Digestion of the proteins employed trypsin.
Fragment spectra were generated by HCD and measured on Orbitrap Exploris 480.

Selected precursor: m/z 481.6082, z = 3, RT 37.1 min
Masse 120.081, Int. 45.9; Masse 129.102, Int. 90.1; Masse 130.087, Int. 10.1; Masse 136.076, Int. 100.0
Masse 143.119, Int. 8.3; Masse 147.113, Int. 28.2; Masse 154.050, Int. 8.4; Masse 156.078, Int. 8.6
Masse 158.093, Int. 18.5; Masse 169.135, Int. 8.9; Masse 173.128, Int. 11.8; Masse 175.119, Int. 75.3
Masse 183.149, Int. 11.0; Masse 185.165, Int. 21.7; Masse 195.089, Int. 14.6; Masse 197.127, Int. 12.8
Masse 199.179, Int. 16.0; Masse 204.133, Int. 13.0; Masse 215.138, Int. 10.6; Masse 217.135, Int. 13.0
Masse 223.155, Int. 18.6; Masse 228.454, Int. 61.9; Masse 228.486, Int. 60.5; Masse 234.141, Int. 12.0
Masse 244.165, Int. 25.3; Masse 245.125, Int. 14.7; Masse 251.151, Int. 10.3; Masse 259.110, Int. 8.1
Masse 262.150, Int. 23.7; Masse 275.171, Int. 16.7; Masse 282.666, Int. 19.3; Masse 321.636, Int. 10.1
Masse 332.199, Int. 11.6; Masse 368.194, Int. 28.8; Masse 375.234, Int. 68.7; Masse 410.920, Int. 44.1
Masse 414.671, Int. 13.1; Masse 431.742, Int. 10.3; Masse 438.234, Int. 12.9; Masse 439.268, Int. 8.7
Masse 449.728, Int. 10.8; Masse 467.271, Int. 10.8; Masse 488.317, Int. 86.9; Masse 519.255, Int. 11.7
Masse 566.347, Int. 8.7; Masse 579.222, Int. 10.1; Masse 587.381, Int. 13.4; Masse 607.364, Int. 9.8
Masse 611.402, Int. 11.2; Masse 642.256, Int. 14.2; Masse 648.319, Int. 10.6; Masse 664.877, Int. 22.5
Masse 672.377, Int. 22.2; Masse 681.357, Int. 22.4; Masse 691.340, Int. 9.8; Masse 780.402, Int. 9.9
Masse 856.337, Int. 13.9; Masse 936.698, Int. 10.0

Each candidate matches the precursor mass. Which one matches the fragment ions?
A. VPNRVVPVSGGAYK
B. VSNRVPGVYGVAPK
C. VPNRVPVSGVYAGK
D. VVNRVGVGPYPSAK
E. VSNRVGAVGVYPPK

It's C: VPNRVPVSGVYAGK. Matching the b and y ions to the spectrum gives 8 for A, 3 for B, 11 for C, 3 for D and 3 for E.

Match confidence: confident
Interpreted peaks:
* 129.102 = y1-18
* 130.087 = y1-17
* 136.076 = Y immonium
* 147.113 = y1
* 169.135 = a2
* 197.127 = b2
* 204.133 = y2
* 234.141 = b4^2+
* 275.171 = y3
* 332.199 = b6^2+
* 438.234 = y4
* 467.271 = b4
* 566.347 = b5
* 672.377 = y13^2+
* 681.357 = y7